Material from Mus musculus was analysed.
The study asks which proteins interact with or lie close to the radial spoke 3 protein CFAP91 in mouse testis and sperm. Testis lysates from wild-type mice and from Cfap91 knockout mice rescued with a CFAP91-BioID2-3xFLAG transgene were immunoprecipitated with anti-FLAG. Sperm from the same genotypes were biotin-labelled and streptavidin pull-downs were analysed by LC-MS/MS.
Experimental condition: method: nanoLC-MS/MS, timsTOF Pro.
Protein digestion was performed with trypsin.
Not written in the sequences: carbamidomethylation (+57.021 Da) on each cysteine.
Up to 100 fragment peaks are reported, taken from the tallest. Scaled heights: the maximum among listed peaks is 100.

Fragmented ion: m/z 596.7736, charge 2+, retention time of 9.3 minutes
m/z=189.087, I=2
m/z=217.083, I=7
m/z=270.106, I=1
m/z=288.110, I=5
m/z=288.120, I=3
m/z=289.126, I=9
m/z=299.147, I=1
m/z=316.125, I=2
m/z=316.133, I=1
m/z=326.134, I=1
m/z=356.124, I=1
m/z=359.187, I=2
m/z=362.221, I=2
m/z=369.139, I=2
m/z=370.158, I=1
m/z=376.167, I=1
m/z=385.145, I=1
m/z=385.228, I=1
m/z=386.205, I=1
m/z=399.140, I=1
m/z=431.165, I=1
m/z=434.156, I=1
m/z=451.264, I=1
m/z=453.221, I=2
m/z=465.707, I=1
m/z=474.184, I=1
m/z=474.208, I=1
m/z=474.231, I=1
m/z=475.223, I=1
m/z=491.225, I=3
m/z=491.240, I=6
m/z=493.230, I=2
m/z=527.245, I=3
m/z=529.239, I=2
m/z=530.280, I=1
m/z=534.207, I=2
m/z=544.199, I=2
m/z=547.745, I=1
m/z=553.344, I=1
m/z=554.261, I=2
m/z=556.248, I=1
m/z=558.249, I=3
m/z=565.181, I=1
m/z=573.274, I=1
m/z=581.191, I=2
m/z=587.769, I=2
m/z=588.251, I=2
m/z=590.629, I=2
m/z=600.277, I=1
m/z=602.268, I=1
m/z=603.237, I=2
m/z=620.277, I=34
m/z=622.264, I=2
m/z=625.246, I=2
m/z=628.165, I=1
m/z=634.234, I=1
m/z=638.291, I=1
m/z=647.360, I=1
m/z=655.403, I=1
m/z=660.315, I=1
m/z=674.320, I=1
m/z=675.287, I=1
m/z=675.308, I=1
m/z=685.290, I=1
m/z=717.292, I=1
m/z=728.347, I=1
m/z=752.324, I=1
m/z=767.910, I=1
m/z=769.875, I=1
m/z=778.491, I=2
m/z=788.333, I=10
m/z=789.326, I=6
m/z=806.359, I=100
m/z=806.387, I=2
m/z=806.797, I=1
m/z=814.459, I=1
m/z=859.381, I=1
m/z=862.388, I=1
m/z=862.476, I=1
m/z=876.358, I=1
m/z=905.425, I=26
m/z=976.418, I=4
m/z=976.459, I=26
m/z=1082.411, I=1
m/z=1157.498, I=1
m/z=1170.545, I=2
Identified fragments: 491.240 y_4 | 620.277 y_5 | 806.359 y_6 | 905.425 y_7 | 453.221 y_7++ | 976.459 y_8 | 217.083 b_2 | 288.120 b_3 | 573.274 b_5 | 359.187 y_3-H2O | 474.208 y_4-NH3 | 602.268 y_5-H2O | 789.326 y_6-NH3 | 270.106 b_3-H2O | 189.087 a_2 | 587.769 p-H2O++ | 588.251 p-NH3++ | 529.239 internal-VWEN
Candidates, best first:
#1 SEAVWENMAR - 0.99
Modified residues: none
Calculated monoisotopic mass: 1191.5343 Da
Precursor error: -1.3 ppm
Share of listed intensity explained: 65%
Bonds covered: 5 of 9
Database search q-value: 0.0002
Species: Mus musculus
Neutral mass: 1191.533 Da
Stretches of unproven order: S1-E2, N7-R10